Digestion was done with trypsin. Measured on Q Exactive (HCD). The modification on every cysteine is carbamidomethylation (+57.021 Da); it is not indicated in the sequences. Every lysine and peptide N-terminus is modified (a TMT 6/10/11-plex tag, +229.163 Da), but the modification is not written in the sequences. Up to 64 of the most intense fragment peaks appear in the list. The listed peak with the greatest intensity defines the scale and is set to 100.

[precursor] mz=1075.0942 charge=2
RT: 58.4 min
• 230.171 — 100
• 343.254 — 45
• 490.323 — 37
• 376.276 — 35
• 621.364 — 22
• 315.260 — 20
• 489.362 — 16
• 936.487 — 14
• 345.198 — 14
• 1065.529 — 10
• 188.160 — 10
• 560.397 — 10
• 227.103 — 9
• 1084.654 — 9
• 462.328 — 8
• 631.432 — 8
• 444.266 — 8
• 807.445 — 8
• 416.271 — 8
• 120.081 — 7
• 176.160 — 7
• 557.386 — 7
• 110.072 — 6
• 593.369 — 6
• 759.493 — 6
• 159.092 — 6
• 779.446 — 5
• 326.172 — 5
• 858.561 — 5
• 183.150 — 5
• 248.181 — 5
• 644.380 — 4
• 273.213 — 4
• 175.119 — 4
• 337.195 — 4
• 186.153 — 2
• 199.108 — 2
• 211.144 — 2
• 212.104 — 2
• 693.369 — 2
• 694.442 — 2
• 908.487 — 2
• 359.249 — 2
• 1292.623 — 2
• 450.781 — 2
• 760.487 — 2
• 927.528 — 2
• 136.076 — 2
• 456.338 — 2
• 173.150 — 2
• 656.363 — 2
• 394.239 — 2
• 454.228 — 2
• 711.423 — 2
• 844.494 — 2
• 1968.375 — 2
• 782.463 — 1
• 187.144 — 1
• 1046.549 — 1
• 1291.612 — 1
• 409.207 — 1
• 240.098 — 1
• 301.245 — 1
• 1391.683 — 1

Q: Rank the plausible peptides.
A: LFMWEEPEVQAALK
Match probability: 99%

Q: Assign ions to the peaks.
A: y1 +K = 376.276, y2 +L = 489.362, y3 +A = 560.397, y4 +A = 631.432, y5 +Q = 759.493, y6 +V = 858.561, y8 +PE = 1084.654, b1 +L = 343.254, b2 +F = 490.323, b3 +M = 621.364, b4 +W = 807.445, b5 +E = 936.487, b6 +E = 1065.529, y1-17 = 359.249, a1 = 315.260, a2 = 462.328, a3 = 593.369, a4 = 779.446, a5 = 908.487, internal EP-28 = 199.108, internal EP = 227.103, internal PEV = 326.172, internal PEVQ = 454.228, imm. F = 120.081, imm. W = 159.092, tag ion = 230.171